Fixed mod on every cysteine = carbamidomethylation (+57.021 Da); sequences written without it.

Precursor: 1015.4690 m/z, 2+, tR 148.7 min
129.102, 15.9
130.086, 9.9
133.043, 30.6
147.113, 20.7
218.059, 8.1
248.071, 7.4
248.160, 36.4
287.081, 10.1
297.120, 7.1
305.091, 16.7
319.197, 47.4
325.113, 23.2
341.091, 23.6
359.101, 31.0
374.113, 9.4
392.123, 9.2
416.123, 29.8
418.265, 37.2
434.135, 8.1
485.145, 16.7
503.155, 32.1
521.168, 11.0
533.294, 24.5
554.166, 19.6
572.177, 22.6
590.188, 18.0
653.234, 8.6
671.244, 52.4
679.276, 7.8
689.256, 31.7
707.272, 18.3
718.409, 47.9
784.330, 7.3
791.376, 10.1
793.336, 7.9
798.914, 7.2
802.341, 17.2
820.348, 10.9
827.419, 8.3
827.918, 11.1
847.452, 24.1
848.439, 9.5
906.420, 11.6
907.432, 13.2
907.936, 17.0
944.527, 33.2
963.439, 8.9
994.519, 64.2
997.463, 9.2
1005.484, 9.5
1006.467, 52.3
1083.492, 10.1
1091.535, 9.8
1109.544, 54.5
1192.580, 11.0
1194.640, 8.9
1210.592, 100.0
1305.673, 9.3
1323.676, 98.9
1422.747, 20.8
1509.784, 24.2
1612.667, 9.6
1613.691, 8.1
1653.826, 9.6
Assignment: ESCGSSVLTDFEGKDVATK
Confidence: 99%
Could also be: n/a
Share of listed intensity explained: 77%; Organism: Homo sapiens; Neutral mass: 2028.923 Da; Residues whose order the peaks leave open: E1-S2, G13-K14
Interpreted peaks: y1-18 129.102 | y1-17 130.086 | imm(C(cam)) 133.043 | y1 147.113 | CG internal 218.059 | SC internal 248.071 | y2 248.160 | SCG-18 internal 287.081 | SCG internal 305.091 | y3 319.197 | b3-18 359.101 | SCGS internal 392.123 | b4-18 416.123 | y4 418.265 | b4 434.135 | b5-18 503.155 | b5 521.168 | y5 533.294 | b6-18 590.188 | a7 679.276 | b7-18 689.256 | b7 707.272 | y7 718.409 | y15(2+) 798.914 | b8-18 802.341 | b8 820.348 | y16(2+) 827.419 | y16(2+) isotope 827.918 | y8 847.452 | y17(2+) 907.432 | y17(2+) isotope 907.936 | y9 994.519 | parent-18(2+) 1006.467 | y10-18 1091.535 | y10 1109.544 | y11-18 1192.580 | y11 1210.592 | y12-18 1305.673 | y12 1323.676 | y13 1422.747 | y14 1509.784 | b15 1612.667 | y16 1653.826

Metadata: Derived from Homo sapiens. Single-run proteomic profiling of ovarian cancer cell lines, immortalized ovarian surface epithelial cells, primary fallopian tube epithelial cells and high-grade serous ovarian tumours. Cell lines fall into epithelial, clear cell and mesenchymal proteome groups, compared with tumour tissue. Experimental condition: material: cell line; strain: PEO1. Enzymatic digestion was performed using trypsin. Fragmentation was done with HCD.